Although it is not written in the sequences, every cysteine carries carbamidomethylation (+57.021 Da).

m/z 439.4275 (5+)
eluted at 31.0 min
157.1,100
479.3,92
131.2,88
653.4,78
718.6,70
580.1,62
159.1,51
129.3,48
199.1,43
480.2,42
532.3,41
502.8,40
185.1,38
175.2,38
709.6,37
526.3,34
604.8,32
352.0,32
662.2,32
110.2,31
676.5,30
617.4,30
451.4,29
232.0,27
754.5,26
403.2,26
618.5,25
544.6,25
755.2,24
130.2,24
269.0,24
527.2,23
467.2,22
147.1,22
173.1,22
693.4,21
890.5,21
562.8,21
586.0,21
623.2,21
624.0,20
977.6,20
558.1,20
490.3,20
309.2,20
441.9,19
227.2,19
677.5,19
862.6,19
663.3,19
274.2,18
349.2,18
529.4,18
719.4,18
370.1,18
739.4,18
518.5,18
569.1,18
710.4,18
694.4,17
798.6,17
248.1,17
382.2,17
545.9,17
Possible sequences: {"ALASEGASALDRPISHHMTTK": 0.99}
PTMs: none; Formula: C92H153N29O31S; Monoisotopic mass: 2192.1008 Da; Precursor error: +0.1 ppm; Explained intensity: 34%; Cleavages seen: 11 of 20; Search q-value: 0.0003; Order not shown by the fragments: A1-L2, A3-G6, S8-A9, R12-S15, H17-M18
Assigned peaks: 147.1: y(1), 248.1: y(2), 349.2: y(3), 175.2: y(3)^2, 617.4: y(5), 309.2: y(5)^2, 754.5: y(6), 604.8: y(10)^2, 662.2: y(11)^2, 441.9: y(11)^3, 718.6: y(12)^2, 479.3: y(12)^3, 532.3: y(14)^3, 185.1: b(2), 529.4: b(6), 562.8: b(12)-18^2, 157.1: a(2), 110.2: imm(H)

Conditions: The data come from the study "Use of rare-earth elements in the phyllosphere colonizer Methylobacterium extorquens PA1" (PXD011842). The origin of the sample is Methylorubrum extorquens PA1. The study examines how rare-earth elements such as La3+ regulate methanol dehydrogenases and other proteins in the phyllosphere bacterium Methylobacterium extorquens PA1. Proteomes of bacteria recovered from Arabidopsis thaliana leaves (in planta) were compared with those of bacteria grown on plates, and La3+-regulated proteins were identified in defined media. Experimental condition: strain: PA1; material: bacterial cells. The proteins underwent trypsin digestion. Instrument used: Orbitrap Fusion. Fragmentation used: HCD. MS2 resolution: low (0.5 m/z tolerance).